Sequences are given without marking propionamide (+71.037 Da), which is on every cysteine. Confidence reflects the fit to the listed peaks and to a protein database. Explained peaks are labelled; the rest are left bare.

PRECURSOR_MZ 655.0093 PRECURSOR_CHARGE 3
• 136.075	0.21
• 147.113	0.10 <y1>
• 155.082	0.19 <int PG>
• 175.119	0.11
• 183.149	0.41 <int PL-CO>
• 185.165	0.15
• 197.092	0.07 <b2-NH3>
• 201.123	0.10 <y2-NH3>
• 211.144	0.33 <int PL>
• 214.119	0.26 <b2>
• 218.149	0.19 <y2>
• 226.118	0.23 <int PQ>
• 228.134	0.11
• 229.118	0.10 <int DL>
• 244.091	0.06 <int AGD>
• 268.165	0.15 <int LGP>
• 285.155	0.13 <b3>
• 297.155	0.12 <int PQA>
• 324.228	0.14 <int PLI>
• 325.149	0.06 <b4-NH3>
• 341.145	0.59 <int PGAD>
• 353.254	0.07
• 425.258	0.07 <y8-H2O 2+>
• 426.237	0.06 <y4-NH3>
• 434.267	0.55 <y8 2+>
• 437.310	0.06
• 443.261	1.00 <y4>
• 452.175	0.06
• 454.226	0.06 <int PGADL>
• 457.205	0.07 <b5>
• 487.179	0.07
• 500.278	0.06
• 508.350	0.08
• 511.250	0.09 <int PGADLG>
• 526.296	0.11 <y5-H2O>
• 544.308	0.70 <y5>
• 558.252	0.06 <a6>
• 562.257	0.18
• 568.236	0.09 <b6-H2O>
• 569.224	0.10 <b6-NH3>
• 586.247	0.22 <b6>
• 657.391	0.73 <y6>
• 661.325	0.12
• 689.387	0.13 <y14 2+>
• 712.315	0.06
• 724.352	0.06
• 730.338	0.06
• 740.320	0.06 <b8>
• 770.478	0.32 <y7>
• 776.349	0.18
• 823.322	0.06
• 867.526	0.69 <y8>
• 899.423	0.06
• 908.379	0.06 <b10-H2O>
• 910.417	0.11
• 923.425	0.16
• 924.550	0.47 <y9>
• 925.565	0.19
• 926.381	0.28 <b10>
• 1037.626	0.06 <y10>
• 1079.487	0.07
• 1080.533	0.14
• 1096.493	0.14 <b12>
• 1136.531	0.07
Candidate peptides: {"VNAGDQ[+0.9840]PGADLGPLITPQAK": 0.98}
Modified residues: deamidation on Q6; Elemental formula: C85H139N23O30; Matched intensity: 79%; Bonds covered: 14 of 19; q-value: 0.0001; Source protein: Methylmalonate-semialdehyde/malonate-semialdehyde dehydrogenase [acylating], mitochondrial (ALDH6A1, Q07536); Position in protein: 347-366; Organism: Bos taurus; Observed mass: 1962.006 Da; Residues the ladder does not order: V1-N2, G4-D5, P7-G8, A9-D10, P17-Q18

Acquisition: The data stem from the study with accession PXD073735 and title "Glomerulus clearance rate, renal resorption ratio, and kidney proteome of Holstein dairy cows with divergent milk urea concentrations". Taxon: Bos taurus. Recorded for this sample: strain: German Holstein; material: kidney cortex and medulla; medium: total mixed ration, 15% crude protein. Proteins were digested with trypsin. Instrument used: Q Exactive HF.